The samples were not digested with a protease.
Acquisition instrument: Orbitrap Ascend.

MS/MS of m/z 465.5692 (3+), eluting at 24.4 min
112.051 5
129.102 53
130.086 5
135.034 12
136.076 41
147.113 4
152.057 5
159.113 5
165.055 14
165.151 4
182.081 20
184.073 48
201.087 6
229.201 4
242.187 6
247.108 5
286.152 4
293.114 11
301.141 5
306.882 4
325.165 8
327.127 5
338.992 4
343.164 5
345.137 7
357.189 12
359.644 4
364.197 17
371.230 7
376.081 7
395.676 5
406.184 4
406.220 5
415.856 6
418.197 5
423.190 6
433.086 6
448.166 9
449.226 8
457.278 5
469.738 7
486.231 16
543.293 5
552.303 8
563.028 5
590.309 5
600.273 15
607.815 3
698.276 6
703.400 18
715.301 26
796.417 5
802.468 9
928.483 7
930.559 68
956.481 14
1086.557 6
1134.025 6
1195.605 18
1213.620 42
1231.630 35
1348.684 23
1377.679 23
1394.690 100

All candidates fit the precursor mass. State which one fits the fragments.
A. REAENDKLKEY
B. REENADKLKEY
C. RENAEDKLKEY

A. A count of matched b and y ions gives 9 for A, 7 for B and 7 for C.

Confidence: almost certain
What each peak is: 136.076 is imm. Y, 182.081 is y1, 286.152 is b2, 293.114 is y2-H2O, 357.189 is b3, 371.230 is LKE internal, 469.738 is b8-H2O^2, 486.231 is b4, 552.303 is y4, 600.273 is b5, 698.276 is b6-NH3, 715.301 is b6, 928.483 is a8, 956.481 is b8, 1195.605 is b10-H2O, 1213.620 is b10, 1394.690 is precursor